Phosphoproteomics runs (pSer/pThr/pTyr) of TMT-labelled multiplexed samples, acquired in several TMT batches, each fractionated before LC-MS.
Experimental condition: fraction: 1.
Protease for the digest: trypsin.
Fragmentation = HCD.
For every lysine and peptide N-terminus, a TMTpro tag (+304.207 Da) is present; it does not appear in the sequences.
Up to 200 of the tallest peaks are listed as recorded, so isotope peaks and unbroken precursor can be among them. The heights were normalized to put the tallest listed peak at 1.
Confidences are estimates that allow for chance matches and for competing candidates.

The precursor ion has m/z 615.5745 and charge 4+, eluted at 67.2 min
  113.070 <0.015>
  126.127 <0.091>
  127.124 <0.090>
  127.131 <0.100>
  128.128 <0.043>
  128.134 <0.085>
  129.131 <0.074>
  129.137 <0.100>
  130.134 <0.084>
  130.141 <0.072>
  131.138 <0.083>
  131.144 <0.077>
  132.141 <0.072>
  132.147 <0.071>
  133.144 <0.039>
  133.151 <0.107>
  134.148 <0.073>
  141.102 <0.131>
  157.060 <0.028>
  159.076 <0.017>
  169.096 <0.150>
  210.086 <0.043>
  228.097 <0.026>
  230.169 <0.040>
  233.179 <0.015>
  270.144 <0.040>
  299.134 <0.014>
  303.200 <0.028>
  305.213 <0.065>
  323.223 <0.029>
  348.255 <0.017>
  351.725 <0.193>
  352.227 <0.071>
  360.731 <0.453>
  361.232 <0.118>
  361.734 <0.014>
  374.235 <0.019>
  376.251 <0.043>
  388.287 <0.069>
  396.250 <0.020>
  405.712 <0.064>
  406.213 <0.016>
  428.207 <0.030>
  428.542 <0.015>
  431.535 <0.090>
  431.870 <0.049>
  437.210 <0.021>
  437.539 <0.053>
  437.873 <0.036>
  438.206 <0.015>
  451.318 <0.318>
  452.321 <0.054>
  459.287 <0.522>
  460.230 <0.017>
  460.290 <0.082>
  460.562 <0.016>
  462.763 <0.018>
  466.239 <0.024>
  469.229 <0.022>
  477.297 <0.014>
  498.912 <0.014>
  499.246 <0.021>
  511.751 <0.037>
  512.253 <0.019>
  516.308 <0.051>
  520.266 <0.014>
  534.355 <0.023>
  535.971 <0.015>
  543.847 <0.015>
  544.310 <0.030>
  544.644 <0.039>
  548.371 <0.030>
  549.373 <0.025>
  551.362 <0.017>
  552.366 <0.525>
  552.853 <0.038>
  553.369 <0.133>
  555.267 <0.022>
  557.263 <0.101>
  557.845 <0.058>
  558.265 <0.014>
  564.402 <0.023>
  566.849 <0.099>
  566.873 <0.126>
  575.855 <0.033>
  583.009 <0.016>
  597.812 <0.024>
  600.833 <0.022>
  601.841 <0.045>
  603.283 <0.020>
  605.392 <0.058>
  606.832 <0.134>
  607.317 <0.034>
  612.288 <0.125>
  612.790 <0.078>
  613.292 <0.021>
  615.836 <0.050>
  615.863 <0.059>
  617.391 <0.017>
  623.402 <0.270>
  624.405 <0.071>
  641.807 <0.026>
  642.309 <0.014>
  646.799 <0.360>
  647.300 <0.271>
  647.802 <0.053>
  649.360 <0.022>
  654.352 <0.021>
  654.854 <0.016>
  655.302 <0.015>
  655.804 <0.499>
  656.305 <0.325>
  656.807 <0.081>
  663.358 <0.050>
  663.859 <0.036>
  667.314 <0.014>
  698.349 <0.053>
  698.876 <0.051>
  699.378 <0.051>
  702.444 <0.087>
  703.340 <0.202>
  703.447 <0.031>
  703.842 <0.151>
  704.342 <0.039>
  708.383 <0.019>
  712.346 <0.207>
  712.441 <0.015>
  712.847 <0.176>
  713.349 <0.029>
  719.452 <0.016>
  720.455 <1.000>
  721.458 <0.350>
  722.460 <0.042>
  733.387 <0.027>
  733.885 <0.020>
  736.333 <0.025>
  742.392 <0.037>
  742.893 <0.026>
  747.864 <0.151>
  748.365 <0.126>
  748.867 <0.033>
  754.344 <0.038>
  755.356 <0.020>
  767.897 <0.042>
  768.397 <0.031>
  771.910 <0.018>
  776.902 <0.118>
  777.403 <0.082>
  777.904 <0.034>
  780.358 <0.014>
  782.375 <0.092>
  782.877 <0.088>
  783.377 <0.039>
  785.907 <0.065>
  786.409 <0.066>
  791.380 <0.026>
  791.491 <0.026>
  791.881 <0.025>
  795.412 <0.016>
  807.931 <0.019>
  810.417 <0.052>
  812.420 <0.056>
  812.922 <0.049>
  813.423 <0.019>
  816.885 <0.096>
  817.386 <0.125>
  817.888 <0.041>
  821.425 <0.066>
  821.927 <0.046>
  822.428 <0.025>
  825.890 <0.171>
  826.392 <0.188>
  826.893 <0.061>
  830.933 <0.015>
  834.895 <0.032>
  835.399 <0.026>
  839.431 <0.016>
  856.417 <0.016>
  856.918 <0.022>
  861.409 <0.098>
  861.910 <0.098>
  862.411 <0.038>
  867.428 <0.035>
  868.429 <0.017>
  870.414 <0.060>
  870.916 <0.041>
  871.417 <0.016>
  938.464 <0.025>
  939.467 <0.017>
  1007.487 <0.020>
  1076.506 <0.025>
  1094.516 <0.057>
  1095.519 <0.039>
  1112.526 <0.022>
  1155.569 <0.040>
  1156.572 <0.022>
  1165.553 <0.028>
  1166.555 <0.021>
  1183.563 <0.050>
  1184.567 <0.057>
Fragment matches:
tag reporter	126.127
tag reporter	127.124
tag reporter	127.131
tag reporter	128.128
tag reporter	128.134
tag reporter	129.131
tag reporter	129.137
tag reporter	130.134
tag reporter	130.141
tag reporter	131.138
tag reporter	131.144
tag reporter	132.141
tag reporter	132.147
tag reporter	133.144
tag reporter	133.151
tag reporter	134.148
int AP-CO	141.102
int AS	159.076
int AP	169.096
int PAT	270.144
y3-H2O++	303.200
intact tag	305.213
a1	348.255
y4-H2O++	351.725
y4-H2O++ M+1	352.227
y4++	360.731
y4++ M+1	361.232
y4++ M+2	361.734
b1	376.251
y5++	396.250
b4++	405.712
b4++ M+1	406.213
y1	451.318
y1 M+1	452.321
b2-H3PO4	459.287
b2-H3PO4 M+1	460.290
b6-H3PO4++	462.763
int PRPD	466.239
b6++	511.751
b6++ M+1	512.253
y2-H2O	534.355
y2	552.366
y2 M+1	553.369
b7++	555.267
b2	557.263
b2 M+1	558.265
b8-H2O++	603.283
y3-H2O	605.392
b8++	612.288
b8++ M+1	612.790
b8++ M+2	613.292
y3	623.402
y3 M+1	624.405
b9-H2O++	646.799
b9-H2O++ M+1	647.300
b9-H2O++ M+2	647.802
b9++	655.804
b9++ M+1	656.305
b9++ M+2	656.807
b10-H3PO4++	663.358
b10-H3PO4++ M+1	663.859
int PRPDSN	667.314
b11-H3PO4++	698.876
b11-H3PO4++ M+1	699.378
y4-H2O	702.444
b10-H2O++	703.340
y4-H2O M+1	703.447
b10-H2O++ M+1	703.842
b10-H2O++ M+2	704.342
b10++	712.346
b4-H3PO4	712.441
b10++ M+1	712.847
b10++ M+2	713.349
y4	720.455
y4 M+1	721.458
y4 M+2	722.460
b12-H3PO4++	742.392
b12-H3PO4++ M+1	742.893
b11++	747.864
b11++ M+1	748.365
b11++ M+2	748.867
y13-H2O++	767.897
y13-H2O++ M+1	768.397
y13++	776.902
y13++ M+1	777.403
y13++ M+2	777.904
b12-H2O++	782.375
b12-H2O++ M+1	782.877
b12-H2O++ M+2	783.377
b13-H3PO4++	785.907
b13-H3PO4++ M+1	786.409
b12++	791.380
y5	791.491
b12++ M+1	791.881
b4	810.417
b14-H3PO4++	821.425
b14-H3PO4++ M+1	821.927
b14-H3PO4++ M+2	822.428
b13-H2O++	825.890
b13-H2O++ M+1	826.392
b13-H2O++ M+2	826.893
b13++	834.895
b13++ M+1	835.399
b14-H2O++	861.409
b14-H2O++ M+1	861.910
b14-H2O++ M+2	862.411
b14++	870.414
b14++ M+1	870.916
b14++ M+2	871.417
Putative peptide: AT[Phospho]PRPDSNSLASSAPATK (prob. 99%)
PTMs: phosphorylation on T2 | Calculated monoisotopic mass: 2458.2714 Da | Error: -1.0 ppm | Explained intensity: 79% | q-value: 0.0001